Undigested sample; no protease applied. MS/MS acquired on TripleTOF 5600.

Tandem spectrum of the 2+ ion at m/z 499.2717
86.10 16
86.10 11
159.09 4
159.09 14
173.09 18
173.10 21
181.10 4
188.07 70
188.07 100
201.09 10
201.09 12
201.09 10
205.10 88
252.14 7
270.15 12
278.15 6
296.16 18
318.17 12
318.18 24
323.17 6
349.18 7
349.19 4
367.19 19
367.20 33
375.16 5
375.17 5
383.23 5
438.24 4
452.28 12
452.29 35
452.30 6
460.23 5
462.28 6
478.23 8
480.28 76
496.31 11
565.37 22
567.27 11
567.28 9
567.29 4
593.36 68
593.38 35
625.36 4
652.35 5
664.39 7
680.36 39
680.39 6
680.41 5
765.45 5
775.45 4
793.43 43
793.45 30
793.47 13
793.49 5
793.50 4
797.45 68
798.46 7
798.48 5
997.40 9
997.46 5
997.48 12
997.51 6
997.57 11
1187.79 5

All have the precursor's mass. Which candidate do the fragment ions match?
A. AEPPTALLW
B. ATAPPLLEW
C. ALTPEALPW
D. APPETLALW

Answer: A, AEPPTALLW. Matched b and y ions per candidate: 7 for A, 4 for B, 3 for C and 4 for D.

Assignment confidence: 95%
Explained peaks: 205.10 (y1); 318.18 (y2); 797.45 (y7); 201.09 (b2); 567.28 (b6); 680.36 (b7); 793.45 (b8); 478.23 (b5-18); 775.45 (b8-18); 173.09 (a2); 270.15 (a3); 765.45 (a8); 278.15 (internal PPT-18); 296.16 (internal PPT); 383.23 (internal PTAL); 480.28 (internal PPTAL); 496.31 (internal PTALL); 593.36 (internal PPTALL); 86.10 (immonium L/I); 159.09 (immonium W)